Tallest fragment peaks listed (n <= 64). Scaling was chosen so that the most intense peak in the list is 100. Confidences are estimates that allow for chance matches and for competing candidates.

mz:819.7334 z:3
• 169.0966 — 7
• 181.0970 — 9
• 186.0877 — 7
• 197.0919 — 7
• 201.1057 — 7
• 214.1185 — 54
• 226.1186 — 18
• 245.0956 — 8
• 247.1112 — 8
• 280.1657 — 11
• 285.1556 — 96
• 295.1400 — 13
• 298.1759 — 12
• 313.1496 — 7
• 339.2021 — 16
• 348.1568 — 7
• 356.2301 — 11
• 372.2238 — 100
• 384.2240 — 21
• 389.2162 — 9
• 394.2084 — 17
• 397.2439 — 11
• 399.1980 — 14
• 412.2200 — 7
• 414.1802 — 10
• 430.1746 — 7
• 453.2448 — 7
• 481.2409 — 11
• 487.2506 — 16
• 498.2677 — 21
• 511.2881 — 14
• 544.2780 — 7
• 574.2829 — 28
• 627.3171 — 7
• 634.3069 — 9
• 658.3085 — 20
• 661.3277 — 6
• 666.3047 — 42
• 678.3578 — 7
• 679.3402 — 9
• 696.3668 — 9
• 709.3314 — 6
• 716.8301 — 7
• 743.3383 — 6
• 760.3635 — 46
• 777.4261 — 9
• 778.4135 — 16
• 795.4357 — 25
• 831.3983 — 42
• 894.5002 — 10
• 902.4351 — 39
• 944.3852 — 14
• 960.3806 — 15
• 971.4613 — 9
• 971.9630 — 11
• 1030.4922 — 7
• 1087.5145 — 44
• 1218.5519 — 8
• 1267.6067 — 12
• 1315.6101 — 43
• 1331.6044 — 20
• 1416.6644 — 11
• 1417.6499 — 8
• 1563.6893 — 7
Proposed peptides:
* VNAVNPTVVM(+15.99)TPMGQAAWSDPQK, probability 0.80
* VNAVNPTVVMTPM(+15.99)GQAAWSDPQK, probability 0.20
The doubt is over which residue is modified.
Protein match: L-xylulose reductase (DCXR, Q1JP75) | Position in protein: 174-196 | Taxon: Bos taurus
Fragment annotation (first sequence):
| m/z | ion |
|---|---|
| 186.0877 | int(NA) |
| 197.0919 | b2-NH3 |
| 214.1185 | b2 |
| 226.1186 | int(PQ) |
| 247.1112 | int(VM(+15.99)) |
| 280.1657 | int(PTV-H2O) |
| 285.1556 | b3 |
| 295.1400 | int(NPT-H2O) |
| 298.1759 | int(PTV) |
| 313.1496 | int(NPT) |
| 348.1568 | int(VM(+15.99)T) |
| 356.2301 | a4 |
| 372.2238 | y3 |
| 384.2240 | b4 |
| 397.2439 | int(PTVV) |
| 399.1980 | int(NAVN) |
| 412.2200 | int(VNPT) |
| 414.1802 | int(PMGQ) |
| 481.2409 | b5-NH3 |
| 487.2506 | y4 |
| 498.2677 | b5 |
| 544.2780 | int(PTVVM(+15.99)) |
| 574.2829 | y5 |
| 658.3085 | y12++ |
| 678.3578 | b7-H2O |
| 679.3402 | b7-NH3 |
| 696.3668 | b7 |
| 743.3383 | y6-NH3 |
| 760.3635 | y6 |
| 777.4261 | b8-H2O |
| 778.4135 | b8-NH3 |
| 795.4357 | b8 |
| 831.3983 | y7 |
| 894.5002 | b9 |
| 902.4351 | y8 |
| 971.4613 | y18-H2O++ |
| 971.9630 | y18-NH3++ |
| 1030.4922 | y9 |
| 1087.5145 | y10 |
| 1218.5519 | y11 |
| 1315.6101 | y12 |
| 1416.6644 | y13 |
| 1563.6893 | y14 |

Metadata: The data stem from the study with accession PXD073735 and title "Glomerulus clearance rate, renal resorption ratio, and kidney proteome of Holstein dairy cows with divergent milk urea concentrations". The sample originates from Bos taurus. Experimental condition: strain: German Holstein; material: kidney cortex and medulla; medium: total mixed ration, 15% crude protein. Proteins were digested with trypsin. Instrument of acquisition: Q Exactive HF.